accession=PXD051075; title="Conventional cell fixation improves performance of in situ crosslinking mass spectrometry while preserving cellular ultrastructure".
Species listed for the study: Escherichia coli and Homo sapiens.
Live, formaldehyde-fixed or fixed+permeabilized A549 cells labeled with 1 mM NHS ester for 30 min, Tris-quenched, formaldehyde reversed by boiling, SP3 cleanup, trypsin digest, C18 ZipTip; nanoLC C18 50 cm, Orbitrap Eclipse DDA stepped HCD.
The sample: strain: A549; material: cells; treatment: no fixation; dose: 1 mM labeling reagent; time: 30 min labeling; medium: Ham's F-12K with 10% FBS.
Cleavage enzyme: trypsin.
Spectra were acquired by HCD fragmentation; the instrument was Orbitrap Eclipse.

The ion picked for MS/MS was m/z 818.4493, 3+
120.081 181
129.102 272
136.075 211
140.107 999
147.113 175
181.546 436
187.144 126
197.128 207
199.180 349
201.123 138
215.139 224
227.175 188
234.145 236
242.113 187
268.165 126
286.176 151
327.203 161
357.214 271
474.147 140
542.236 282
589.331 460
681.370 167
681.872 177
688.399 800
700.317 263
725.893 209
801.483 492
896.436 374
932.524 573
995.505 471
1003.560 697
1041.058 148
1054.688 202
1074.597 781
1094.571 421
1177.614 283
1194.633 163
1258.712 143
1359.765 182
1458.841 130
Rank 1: LLNDEDPVVVTK[Propionyl]AAMIVNQLSK - 90%
Chemical formula: C108H185N27O35S
Explained intensity: 74%
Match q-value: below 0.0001
Species: Homo sapiens
Order taken from the database: N3-D6, P7-V8, N18-L20
What each peak is:
- y1-H2O, 129.102
- y1, 147.113
- internal PV, 197.128
- a2, 199.180
- internal VT, 201.123
- b2, 227.175
- y2, 234.145
- internal TK[Propionyl]-H2O, 268.165
- internal TK[Propionyl], 286.176
- internal K[Propionyl]AA, 327.203
- internal TK[Propionyl]A, 357.214
- internal NDED, 474.147
- y5, 589.331
- b12-H2O++, 681.370
- b12-H2O++ isotope, 681.872
- y6, 688.399
- b6, 700.317
- b13++, 725.893
- y7, 801.483
- b8, 896.436
- y8, 932.524
- b9, 995.505
- y9, 1003.560
- y10, 1074.597
- b10, 1094.571
- b11-H2O, 1177.614
- y11, 1258.712
- y12, 1359.765
- y13, 1458.841